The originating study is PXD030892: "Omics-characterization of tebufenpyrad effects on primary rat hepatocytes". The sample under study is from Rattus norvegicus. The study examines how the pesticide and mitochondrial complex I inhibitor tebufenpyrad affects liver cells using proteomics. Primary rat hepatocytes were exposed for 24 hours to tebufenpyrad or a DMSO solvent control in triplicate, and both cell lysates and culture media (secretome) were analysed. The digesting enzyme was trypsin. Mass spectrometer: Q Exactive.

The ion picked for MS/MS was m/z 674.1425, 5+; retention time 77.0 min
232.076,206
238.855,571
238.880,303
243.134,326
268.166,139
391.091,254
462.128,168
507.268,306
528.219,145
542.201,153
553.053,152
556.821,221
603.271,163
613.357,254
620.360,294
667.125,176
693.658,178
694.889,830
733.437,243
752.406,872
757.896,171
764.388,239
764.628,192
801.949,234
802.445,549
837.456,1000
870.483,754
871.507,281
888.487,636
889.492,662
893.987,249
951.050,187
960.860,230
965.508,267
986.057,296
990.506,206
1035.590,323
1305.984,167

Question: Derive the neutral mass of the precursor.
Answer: Computed: 3365.676 Da. Method: (m/z − 1.00728) × 5.

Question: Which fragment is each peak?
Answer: y4 at 507.268; y5 at 620.360; y6 at 733.437; y7 at 870.483; y9^2 at 556.821; y10^2 at 613.357; y11^2 at 694.889; y12^2 at 752.406; y13^2 at 801.949; y14^2 at 837.456; y15^2 at 893.987; y17^2 at 986.057; y18^2 at 1035.590; y23^3 at 888.487; b2 at 243.134; AC[Carbamidomethyl] internal at 232.076; C[Carbamidomethyl]DD internal at 391.091; AC[Carbamidomethyl]DD internal at 462.128

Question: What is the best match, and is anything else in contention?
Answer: ELAC[Carbamidomethyl]DDPETEHVALIAVDYLNKHLLQGFR
Certainty: confident, 99%

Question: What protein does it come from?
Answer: Alpha-2-HS-glycoprotein (Ahsg, P24090), residues 29 to 57.

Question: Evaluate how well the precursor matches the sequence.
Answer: Calculation gives m/z 674.1416, hence an error of +1.4 ppm.

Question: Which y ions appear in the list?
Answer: y4, y5, y6, y7, y9, y10, y11, y12, y13, y14, y15, y17, y18 and y23.

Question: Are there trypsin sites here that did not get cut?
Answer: Missed after K22; count 1.